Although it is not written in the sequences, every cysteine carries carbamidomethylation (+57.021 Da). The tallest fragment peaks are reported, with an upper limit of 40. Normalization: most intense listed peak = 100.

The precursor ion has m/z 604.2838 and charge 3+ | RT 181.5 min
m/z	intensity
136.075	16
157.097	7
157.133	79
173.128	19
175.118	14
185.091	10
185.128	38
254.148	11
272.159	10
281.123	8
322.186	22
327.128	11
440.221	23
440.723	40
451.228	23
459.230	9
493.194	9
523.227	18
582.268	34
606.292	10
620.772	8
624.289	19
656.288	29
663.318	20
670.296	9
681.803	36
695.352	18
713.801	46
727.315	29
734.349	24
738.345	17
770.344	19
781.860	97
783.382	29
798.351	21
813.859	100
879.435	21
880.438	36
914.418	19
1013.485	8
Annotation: -
What it could be: no peptide assigned

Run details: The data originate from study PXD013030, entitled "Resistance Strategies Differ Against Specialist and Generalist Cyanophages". Digestion enzyme: trypsin. Spectra from Q Exactive, fragmentation method HCD.